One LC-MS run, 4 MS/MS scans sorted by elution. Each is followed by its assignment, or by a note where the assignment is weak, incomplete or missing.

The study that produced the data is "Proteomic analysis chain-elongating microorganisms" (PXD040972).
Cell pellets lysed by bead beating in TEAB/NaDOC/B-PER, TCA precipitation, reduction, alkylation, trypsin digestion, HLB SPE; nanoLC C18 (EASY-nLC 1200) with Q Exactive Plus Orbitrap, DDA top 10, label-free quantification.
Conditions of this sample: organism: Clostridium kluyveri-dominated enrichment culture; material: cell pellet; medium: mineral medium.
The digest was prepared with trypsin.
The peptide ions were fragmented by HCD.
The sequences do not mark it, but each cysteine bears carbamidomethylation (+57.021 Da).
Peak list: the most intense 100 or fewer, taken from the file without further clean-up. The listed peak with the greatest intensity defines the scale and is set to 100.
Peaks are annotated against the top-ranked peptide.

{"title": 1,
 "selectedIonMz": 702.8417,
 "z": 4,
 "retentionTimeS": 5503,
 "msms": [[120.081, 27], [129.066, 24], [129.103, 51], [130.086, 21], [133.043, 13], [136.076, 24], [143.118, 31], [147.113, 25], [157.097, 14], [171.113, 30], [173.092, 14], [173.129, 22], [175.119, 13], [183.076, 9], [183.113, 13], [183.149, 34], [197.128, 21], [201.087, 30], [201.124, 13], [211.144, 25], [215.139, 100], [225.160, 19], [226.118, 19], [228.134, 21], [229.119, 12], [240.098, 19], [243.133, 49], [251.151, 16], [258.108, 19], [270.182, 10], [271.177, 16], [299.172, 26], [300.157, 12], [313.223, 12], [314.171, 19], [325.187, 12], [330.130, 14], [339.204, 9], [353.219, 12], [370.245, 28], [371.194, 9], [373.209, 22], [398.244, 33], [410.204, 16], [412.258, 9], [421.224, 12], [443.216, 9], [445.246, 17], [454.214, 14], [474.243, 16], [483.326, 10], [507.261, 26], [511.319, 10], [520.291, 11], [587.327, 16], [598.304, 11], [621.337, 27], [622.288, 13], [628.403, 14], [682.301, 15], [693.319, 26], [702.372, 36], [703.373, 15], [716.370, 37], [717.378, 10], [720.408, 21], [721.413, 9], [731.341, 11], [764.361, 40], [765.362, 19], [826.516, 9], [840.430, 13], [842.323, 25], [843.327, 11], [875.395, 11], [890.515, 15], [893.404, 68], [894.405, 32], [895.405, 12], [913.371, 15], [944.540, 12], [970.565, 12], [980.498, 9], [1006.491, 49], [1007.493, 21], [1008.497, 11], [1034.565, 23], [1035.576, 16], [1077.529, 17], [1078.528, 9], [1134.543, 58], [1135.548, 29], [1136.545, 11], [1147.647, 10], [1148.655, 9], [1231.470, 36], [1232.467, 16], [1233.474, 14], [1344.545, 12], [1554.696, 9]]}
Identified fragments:
m/z 147.113: y1
m/z 454.214: y3
m/z 682.301: y5
m/z 842.323: y6
m/z 913.371: y7
m/z 1231.470: y10
m/z 1344.545: y11
m/z 1554.696: y13
m/z 243.133: b2
m/z 314.171: b3
m/z 443.216: b4
m/z 840.430: b7
m/z 129.103: y1-H2O
m/z 130.086: y1-NH3
m/z 215.139: a2
m/z 330.130: EAE internal
m/z 120.081: F immonium
m/z 133.043: C(cam) immonium
m/z 843.327: y6 13C
m/z 1232.467: y10 13C
m/z 1233.474: y10 13C2
Proposed sequence: IEAEIFHIGNKPIIGCTACNNCFK at M+2, 85% / IEAEIFHIGN(deam)KPIIGCTACNNCFK at M+1, 15%
Chemical formula: C122H192N34O36S3
Monoisotopic mass: 2805.3401 Da

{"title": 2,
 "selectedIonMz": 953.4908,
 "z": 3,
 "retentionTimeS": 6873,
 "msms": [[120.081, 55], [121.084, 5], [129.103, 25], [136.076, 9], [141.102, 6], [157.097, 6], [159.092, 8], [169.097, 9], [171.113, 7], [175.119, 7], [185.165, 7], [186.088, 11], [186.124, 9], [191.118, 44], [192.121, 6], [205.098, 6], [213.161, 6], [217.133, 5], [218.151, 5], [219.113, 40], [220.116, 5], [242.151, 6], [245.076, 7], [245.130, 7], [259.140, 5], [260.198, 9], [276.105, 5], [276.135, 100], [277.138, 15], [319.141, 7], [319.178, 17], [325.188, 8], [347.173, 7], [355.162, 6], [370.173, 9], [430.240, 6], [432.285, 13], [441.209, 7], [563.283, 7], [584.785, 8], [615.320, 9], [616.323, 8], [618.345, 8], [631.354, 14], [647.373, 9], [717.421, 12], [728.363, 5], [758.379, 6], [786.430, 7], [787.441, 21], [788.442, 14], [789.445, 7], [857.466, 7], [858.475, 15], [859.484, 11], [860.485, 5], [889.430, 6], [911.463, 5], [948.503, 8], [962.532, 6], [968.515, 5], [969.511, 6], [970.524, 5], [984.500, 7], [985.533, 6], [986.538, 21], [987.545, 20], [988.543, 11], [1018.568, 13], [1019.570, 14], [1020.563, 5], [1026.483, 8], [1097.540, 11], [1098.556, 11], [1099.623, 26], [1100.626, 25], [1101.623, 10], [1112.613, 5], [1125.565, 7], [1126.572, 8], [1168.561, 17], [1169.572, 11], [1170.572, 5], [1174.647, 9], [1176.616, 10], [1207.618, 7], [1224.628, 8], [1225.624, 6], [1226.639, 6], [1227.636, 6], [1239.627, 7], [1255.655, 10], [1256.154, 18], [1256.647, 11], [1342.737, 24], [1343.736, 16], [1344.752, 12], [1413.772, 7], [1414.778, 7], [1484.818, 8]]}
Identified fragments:
m/z 260.198: y2
m/z 432.285: y4
m/z 618.345: y6
m/z 717.421: y7
m/z 1018.568: y10
m/z 1174.647: y12
m/z 1342.737: y14
m/z 1413.772: y15
m/z 1484.818: y16
m/z 1255.655: y26++
m/z 219.113: b2
m/z 276.135: b3
m/z 347.173: b4
m/z 129.103: y1-H2O
m/z 1099.623: y11-H2O
m/z 1126.572: y23-NH3++
m/z 191.118: a2
m/z 319.178: a4
m/z 141.102: AP-CO internal
m/z 157.097: GV internal
m/z 169.097: AP internal
m/z 171.113: GI internal
m/z 185.165: IV-CO internal
m/z 186.088: GQ internal
m/z 205.098: FG internal
m/z 213.161: IV internal
m/z 325.188: PAGV internal
m/z 370.173: PSGQ internal
m/z 441.209: PSGQA internal
m/z 120.081: F immonium
m/z 121.084: F immonium 13C
m/z 192.121: a2 13C
m/z 220.116: b2 13C
m/z 277.138: b3 13C
m/z 1019.570: y10 13C
m/z 1100.626: y11-H2O 13C
m/z 1101.623: y11-H2O 13C2
m/z 1256.154: y26++ 13C
m/z 1256.647: y26++ 13C2
m/z 1343.736: y14 13C
m/z 1414.778: y15 13C
Proposed sequence: AFGAPSGQAFGIMHAAPAGVGMIVADTALK at M+2, 90% / AFGAPSGQ(deam)AFGIMHAAPAGVGMIVADTALK at M+1, 5%
Chemical formula: C128H202N34O36S2
Monoisotopic mass: 2855.4462 Da

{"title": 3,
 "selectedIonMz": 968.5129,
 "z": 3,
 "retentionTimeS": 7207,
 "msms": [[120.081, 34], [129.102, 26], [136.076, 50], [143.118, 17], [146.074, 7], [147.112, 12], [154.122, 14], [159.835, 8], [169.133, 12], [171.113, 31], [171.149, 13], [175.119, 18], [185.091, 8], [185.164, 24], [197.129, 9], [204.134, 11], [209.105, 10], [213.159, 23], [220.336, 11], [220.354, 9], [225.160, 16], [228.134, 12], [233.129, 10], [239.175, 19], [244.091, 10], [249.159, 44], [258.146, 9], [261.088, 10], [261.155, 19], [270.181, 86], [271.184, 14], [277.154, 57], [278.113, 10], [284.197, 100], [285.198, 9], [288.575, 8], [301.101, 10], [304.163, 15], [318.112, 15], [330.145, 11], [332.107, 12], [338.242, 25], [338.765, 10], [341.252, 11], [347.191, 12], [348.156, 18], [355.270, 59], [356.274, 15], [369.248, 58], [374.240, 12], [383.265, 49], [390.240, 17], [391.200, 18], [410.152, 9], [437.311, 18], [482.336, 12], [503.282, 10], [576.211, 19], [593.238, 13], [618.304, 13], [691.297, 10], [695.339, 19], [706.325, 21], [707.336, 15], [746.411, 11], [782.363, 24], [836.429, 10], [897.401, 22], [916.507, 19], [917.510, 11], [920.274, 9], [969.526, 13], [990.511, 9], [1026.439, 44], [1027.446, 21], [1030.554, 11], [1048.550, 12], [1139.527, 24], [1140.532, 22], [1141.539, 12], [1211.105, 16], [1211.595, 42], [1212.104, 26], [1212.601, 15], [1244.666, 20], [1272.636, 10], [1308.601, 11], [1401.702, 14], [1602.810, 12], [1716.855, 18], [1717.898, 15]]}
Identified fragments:
m/z 147.112: y1
m/z 204.134: y2
m/z 261.155: y3
m/z 374.240: y4
m/z 503.282: y5
m/z 618.304: y6
m/z 746.411: y7
m/z 916.507: y9
m/z 1030.554: y10
m/z 1401.702: y13
m/z 1716.855: y16
m/z 1211.595: y22++
m/z 171.113: b2
m/z 284.197: b3
m/z 383.265: b4
m/z 482.336: b5
m/z 129.102: y1-H2O
m/z 143.118: a2
m/z 355.270: a4
m/z 228.134: LGG internal
m/z 270.181: GLV internal
m/z 330.145: PSY-H2O internal
m/z 348.156: PSY internal
m/z 369.248: GLVV internal
m/z 593.238: PSYMN internal
m/z 706.325: PSYMNI internal
m/z 136.076: Y immonium
m/z 271.184: GLV internal 13C
m/z 285.198: b3 13C
m/z 356.274: a4 13C
m/z 917.510: y9 13C
m/z 1212.104: y22++ 13C
m/z 1212.601: y22++ 13C2
Proposed sequence: IGLVVPSYMNIN(deam)SIEELNGIKDELGGK, 40% / IGLVVPSYMNINSIEELNGIKDELGGK at M+1, 35% / IGLVVPSYMNINSIEELN(deam)GIKDELGGK, 5%

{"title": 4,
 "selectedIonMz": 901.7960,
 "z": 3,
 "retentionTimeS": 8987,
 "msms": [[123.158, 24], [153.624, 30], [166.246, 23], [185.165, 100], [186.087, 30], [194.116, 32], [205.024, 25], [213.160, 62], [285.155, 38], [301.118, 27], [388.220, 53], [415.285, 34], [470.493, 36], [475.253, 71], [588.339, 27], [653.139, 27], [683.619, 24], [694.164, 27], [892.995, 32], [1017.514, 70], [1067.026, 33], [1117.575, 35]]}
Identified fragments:
m/z 388.220: y4
m/z 475.253: y5
m/z 588.339: y6
m/z 1017.514: y10
m/z 186.087: b2
m/z 285.155: b3
Proposed sequence: NAVEAGVNVSLETGMLVNSEVISGPSK at M+2, 55%